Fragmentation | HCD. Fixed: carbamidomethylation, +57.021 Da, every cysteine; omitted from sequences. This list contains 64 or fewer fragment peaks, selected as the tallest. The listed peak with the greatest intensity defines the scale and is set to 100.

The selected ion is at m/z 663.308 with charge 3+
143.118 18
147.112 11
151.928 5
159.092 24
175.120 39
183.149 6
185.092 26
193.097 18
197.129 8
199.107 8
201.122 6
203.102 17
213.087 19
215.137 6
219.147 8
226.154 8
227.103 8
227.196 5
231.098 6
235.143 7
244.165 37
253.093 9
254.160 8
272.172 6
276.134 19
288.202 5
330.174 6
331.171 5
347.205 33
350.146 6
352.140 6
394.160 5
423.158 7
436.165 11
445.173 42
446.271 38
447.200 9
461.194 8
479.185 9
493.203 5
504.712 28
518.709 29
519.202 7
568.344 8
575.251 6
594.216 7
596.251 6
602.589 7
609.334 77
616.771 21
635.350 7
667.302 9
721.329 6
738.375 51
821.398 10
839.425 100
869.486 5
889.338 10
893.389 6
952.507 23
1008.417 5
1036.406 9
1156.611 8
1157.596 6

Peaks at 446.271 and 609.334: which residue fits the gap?
Gap of 163.063 observed, consistent with residue mass 163.063 for tyrosine (Y).

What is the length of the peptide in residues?
17 residues.

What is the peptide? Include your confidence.
DPEHDHTGFLTEYVATR, 0.99

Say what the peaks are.
175.12 [y_1], 185.09 [a_2], 197.13 [LT-H2O internal], 199.11 [PE-CO internal], 203.10 [TE-CO internal], 213.09 [b_2], 215.14 [LT internal], 227.10 [PE internal], 231.10 [TE internal], 253.09 [HD internal], 330.17 [y_3-NH3], 347.21 [y_3], 394.16 [TEY internal], 436.17 [b_8-H2O 2+], 445.17 [b_8 2+], 446.27 [y_4], 479.19 [b_4], 518.71 [b_9 2+], 575.25 [b_10 2+], 594.22 [b_5], 609.33 [y_5], 616.77 [b_11-H2O 2+], 738.38 [y_6], 839.43 [y_7], 889.34 [b_8], 952.51 [y_8], 1008.42 [a_9], 1036.41 [b_9], 1156.61 [y_10]

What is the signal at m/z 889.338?
Ion: b_8. m/z: 889.338. Corresponds to the first 8 residues (DPEHDHTG), charge 1+.

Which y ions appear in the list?
y1, y3, y4, y5, y6, y7, y8 and y10.